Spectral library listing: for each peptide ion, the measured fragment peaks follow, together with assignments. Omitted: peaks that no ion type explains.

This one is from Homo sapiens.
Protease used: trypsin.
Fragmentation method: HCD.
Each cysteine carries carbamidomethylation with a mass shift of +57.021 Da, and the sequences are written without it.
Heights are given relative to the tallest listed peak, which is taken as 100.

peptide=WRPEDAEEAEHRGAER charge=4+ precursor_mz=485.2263
  102.055 / 31 immonium E
  110.072 / 18 immonium H
  129.066 / 14 internal GA
  159.092 / 17 immonium W
  175.119 / 19 y1
  326.161 / 15 b2-NH3
  334.145 / 17 b5-NH3²⁺
  343.187 / 11 b2
  363.195 / 28 y6²⁺
  378.177 / 14 b6²⁺
  427.714 / 17 y7²⁺
  463.234 / 71 y8²⁺
  480.972 / 14 prec-NH3⁴⁺
  481.221 / 12 prec-NH3⁴⁺ iso1
  518.750 / 14 y9-H2O²⁺
  519.247 / 16 y9-NH3²⁺
  527.755 / 100 y9²⁺
  532.571 / 11 y14³⁺
  583.271 / 21 y10-H2O²⁺
  584.606 / 18 y15³⁺
  592.276 / 58 y10²⁺
  627.793 / 17 y11²⁺
  684.310 / 45 b5
  755.345 / 42 b6
  884.383 / 17 b7
Est. probability: 99%

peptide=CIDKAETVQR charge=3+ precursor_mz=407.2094
  102.056 / 19 immonium E
  133.043 / 46 a1
  175.119 / 54 y1
  244.129 / 24 internal DK
  246.127 / 100 a2
  285.641 / 36 b5-H2O²⁺
  286.151 / 26 y2-NH3
  303.178 / 69 y2
  402.247 / 64 y3
  416.241 / 17 y7²⁺
  464.747 / 12 y8-H2O²⁺
  473.752 / 24 y8²⁺
  503.294 / 78 y4
  571.256 / 13 b5-NH3
  614.330 / 15 y5-H2O
  632.336 / 48 y5
  685.365 / 16 y6-H2O
  703.374 / 80 y6
Est. probability: 99%